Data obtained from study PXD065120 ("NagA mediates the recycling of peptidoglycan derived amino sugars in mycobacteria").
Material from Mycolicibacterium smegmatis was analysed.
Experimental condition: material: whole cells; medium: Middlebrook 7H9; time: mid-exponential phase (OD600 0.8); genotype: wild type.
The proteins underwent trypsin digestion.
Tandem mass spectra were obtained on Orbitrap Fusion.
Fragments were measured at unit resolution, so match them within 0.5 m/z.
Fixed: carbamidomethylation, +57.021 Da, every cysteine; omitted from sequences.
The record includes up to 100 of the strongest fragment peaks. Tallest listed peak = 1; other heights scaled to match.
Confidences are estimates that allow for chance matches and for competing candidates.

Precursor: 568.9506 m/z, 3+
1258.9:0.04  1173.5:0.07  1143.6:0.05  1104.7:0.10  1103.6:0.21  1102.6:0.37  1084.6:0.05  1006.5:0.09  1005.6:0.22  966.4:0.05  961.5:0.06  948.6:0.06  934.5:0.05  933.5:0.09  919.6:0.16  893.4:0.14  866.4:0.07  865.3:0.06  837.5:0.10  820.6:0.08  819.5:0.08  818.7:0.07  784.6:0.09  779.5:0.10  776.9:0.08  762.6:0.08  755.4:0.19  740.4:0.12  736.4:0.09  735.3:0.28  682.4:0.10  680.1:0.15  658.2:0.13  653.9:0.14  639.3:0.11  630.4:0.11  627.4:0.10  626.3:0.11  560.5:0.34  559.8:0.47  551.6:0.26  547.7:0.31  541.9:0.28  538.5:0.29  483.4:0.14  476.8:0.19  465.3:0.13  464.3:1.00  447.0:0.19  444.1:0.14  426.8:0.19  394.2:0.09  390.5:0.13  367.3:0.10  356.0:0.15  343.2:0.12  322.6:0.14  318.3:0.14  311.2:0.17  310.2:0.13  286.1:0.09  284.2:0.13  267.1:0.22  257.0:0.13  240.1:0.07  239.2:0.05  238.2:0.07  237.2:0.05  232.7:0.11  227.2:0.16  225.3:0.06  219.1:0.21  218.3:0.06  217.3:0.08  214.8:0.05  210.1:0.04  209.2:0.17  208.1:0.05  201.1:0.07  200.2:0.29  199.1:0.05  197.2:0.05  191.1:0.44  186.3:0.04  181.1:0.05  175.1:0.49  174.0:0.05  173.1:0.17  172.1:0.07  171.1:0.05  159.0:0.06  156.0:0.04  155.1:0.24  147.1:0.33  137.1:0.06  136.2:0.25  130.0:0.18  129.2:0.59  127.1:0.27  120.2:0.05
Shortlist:
* M[Oxidation]AQGAKPGEGGQLPGYK | confident
Chemical formula: C73H117N21O24S
Backbone bonds with an ion: 12 of 16
From protein: Ferredoxin-dependent glutamate synthase 1 (MSMEG_3225, A0QXA1)
Residues: 960-976
Precursor neutral mass: 1703.830 Da
Assigned peaks: 147.1: y1, 310.2: y2, 367.3: y3, 464.3: y4, 232.7: y4^2, 762.6: y7, 819.5: y8, 948.6: y9, 1005.6: y10, 1102.6: y11, 680.1: y14^2, 779.5: y16^2, 219.1: b2, 129.2: y1-H2O, 1084.6: y11-H2O, 682.4: b7-H2O, 191.1: a2, 136.2: imm. Y, 465.3: y4 M+1, 1006.5: y10 M+1, 1103.6: y11 M+1